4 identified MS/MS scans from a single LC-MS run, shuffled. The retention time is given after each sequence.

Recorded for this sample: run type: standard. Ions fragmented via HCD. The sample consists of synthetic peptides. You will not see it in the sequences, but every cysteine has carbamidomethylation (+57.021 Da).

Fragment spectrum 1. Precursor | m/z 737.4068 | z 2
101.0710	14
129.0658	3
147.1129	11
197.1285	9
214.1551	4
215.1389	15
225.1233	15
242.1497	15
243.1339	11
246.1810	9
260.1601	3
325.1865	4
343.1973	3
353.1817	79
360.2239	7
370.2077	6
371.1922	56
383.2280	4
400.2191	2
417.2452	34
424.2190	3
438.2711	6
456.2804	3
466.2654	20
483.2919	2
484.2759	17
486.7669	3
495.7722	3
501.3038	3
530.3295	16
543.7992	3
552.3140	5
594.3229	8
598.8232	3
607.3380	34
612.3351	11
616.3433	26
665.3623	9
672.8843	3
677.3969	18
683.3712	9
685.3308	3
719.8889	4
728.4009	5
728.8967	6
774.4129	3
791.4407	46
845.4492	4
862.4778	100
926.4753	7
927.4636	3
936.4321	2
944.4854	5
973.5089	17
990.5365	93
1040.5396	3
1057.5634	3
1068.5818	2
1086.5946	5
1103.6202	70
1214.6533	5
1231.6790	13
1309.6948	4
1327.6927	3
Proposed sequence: ELQLQANFLGNVK, very high
Fragment matches: 101.0710 -> imm(Q), 147.1129 -> y1+, 214.1551 -> int(LQ-CO), 215.1389 -> a2+, 225.1233 -> b2-H2O+, 242.1497 -> int(LQ), 243.1339 -> b2+, 246.1810 -> y2+, 343.1973 -> a3+, 353.1817 -> b3-H2O+, 360.2239 -> y3+, 370.2077 -> int(QLQ), 371.1922 -> b3+, 400.2191 -> y4-NH3+, 417.2452 -> y4+, 456.2804 -> a4+, 466.2654 -> b4-H2O+, 483.2919 -> int(LQLQ), 484.2759 -> b4+, 495.7722 -> y9++, 530.3295 -> y5+, 543.7992 -> y10-NH3++, 552.3140 -> y10++, 594.3229 -> b5-H2O+, 612.3351 -> b5+, 616.3433 -> y11++, 665.3623 -> b6-H2O+, 672.8843 -> y12++, 677.3969 -> y6+, 683.3712 -> b6+, 728.4009 -> prec-H2O++, 728.8967 -> prec-NH3++, 774.4129 -> y7-NH3+, 791.4407 -> y7+, 845.4492 -> y8-NH3+, 862.4778 -> y8+, 926.4753 -> b8-H2O+, 927.4636 -> b8-NH3+, 944.4854 -> b8+, 973.5089 -> y9-NH3+, 990.5365 -> y9+, 1040.5396 -> b9-NH3+, 1057.5634 -> b9+, 1086.5946 -> y10-NH3+, 1103.6202 -> y10+, 1214.6533 -> y11-NH3+, 1231.6790 -> y11+, 1309.6948 -> b12-H2O+, 1327.6927 -> b12+
RT: 45.3 min

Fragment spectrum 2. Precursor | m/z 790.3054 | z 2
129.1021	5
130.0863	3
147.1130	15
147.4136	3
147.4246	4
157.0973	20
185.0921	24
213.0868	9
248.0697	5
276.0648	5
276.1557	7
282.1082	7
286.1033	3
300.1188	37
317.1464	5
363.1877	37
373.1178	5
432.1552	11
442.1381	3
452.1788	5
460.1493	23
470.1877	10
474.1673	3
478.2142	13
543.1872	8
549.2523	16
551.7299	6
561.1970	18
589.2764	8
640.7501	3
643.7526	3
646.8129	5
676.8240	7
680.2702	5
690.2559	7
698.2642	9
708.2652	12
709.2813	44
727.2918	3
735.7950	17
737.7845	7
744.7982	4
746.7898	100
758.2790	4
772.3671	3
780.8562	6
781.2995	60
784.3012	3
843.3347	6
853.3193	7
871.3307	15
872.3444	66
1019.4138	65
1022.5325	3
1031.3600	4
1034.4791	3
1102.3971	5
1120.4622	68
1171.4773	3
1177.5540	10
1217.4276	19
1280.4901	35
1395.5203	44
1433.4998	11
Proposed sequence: SPDCTFYCADSEK, very high
Fragment matches: 129.1021 -> y1-H2O+, 130.0863 -> y1-NH3+, 147.1130 -> y1+, 157.0973 -> a2+, 185.0921 -> b2+, 213.0868 -> int(PD), 248.0697 -> int(DC-CO), 276.0648 -> int(DC), 276.1557 -> y2+, 282.1082 -> b3-H2O+, 300.1188 -> b3+, 363.1877 -> y3+, 373.1178 -> int(PDC), 432.1552 -> a4+, 442.1381 -> b4-H2O+, 460.1493 -> b4+, 474.1673 -> int(PDCT), 478.2142 -> y4+, 543.1872 -> b5-H2O+, 549.2523 -> y5+, 551.7299 -> y9-H2O++, 561.1970 -> b5+, 640.7501 -> y10++, 680.2702 -> a6+, 690.2559 -> b6-H2O+, 698.2642 -> y11++, 708.2652 -> b6+, 709.2813 -> y6+, 737.7845 -> y12-H2O++, 746.7898 -> y12++, 781.2995 -> prec-H2O++, 784.3012 -> int(PDCTFY), 843.3347 -> a7+, 853.3193 -> b7-H2O+, 871.3307 -> b7+, 872.3444 -> y7+, 1019.4138 -> y8+, 1031.3600 -> b8+, 1102.3971 -> b9+, 1120.4622 -> y9+, 1217.4276 -> b10+, 1280.4901 -> y10+, 1395.5203 -> y11+, 1433.4998 -> b12+
RT: 26.1 min

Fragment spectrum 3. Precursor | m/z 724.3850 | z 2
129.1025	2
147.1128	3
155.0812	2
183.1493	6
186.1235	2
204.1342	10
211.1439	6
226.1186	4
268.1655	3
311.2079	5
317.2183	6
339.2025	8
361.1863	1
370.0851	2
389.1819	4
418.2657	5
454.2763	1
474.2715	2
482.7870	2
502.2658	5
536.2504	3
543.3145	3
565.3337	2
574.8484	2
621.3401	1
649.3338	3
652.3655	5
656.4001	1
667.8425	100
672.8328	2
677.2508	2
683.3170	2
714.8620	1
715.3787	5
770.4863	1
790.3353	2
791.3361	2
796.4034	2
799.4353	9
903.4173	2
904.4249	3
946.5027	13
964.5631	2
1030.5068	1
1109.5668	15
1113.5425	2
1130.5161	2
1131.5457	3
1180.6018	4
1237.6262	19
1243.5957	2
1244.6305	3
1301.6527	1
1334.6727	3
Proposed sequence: LPGAYFFSFTLGK, very high
Fragment matches: 129.1025 -> y1-H2O+, 147.1128 -> y1+, 155.0812 -> int(PG), 183.1493 -> a2+, 186.1235 -> y2-H2O+, 204.1342 -> y2+, 211.1439 -> b2+, 226.1186 -> int(PGA), 268.1655 -> b3+, 311.2079 -> a4+, 317.2183 -> y3+, 339.2025 -> b4+, 389.1819 -> int(PGAY), 418.2657 -> y4+, 474.2715 -> a5+, 502.2658 -> b5+, 536.2504 -> int(PGAYF), 565.3337 -> y5+, 621.3401 -> a6+, 649.3338 -> b6+, 652.3655 -> y6+, 667.8425 -> y12++, 683.3170 -> int(PGAYFF), 715.3787 -> prec-H2O++, 796.4034 -> b7+, 799.4353 -> y7+, 946.5027 -> y8+, 1030.5068 -> b9+, 1109.5668 -> y9+, 1113.5425 -> b10-H2O+, 1131.5457 -> b10+, 1180.6018 -> y10+, 1237.6262 -> y11+, 1244.6305 -> b11+, 1301.6527 -> b12+, 1334.6727 -> y12+
RT: 55.8 min

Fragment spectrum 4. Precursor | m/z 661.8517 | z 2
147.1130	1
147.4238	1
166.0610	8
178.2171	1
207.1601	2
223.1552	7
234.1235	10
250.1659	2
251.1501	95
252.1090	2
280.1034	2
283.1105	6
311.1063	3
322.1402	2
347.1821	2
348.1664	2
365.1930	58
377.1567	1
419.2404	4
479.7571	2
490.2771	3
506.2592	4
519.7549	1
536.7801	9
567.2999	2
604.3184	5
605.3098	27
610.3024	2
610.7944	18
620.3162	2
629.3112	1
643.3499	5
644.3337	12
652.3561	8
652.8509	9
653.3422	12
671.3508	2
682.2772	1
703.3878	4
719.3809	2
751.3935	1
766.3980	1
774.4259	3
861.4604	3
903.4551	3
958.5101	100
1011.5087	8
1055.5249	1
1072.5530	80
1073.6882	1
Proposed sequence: LHNPSAVNAPFR, very high
Fragment matches: 223.1552 -> a2+, 251.1501 -> b2+, 252.1090 -> int(HN), 347.1821 -> b3-H2O+, 348.1664 -> b3-NH3+, 365.1930 -> b3+, 419.2404 -> y3+, 479.7571 -> y9++, 490.2771 -> y4+, 536.7801 -> y10++, 604.3184 -> y5+, 605.3098 -> y11++, 620.3162 -> b6+, 652.8509 -> prec-H2O++, 653.3422 -> prec-NH3++, 703.3878 -> y6+, 719.3809 -> b7+, 774.4259 -> y7+, 861.4604 -> y8+, 958.5101 -> y9+, 1055.5249 -> y10-NH3+, 1072.5530 -> y10+
RT: 26.5 min